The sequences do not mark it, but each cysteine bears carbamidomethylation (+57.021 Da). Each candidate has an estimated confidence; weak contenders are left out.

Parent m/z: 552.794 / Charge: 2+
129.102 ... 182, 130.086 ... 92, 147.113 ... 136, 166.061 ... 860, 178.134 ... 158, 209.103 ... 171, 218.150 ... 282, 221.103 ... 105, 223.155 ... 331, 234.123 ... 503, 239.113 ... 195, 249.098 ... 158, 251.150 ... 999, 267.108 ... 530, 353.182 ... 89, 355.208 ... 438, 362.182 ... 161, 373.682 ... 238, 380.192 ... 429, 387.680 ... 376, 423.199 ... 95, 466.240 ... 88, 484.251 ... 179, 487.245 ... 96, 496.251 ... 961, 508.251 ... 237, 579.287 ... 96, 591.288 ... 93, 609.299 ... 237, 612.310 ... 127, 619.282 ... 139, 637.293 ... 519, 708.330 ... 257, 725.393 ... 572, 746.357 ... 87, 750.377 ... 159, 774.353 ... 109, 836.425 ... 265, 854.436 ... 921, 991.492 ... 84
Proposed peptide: IHELQEHAK [secure]
PTMs: none | Molecular formula: C48H77N15O15 | Monoisotopic mass: 1103.5724 Da | Share of listed intensity explained: 66% | Cleavages seen: 8 of 8 | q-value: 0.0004 | Observed mass: 1103.573 Da | Order not shown by the fragments: none
What each peak is: 129.102 y1-H2O, 130.086 y1-NH3, 147.113 y1, 209.103 internal HA, 218.150 y2, 223.155 a2, 239.113 internal HE-CO, 249.098 internal HE-H2O, 251.150 b2, 267.108 internal HE, 355.208 y3, 362.182 b3-H2O, 380.192 b3, 466.240 y4-H2O, 484.251 y4, 487.245 y8-H2O^2, 496.251 y8^2, 508.251 internal HELQ, 612.310 y5, 725.393 y6, 750.377 b6, 836.425 y7-H2O, 854.436 y7, 991.492 y8

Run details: Digestion enzyme: trypsin. Instrument used: Orbitrap Fusion.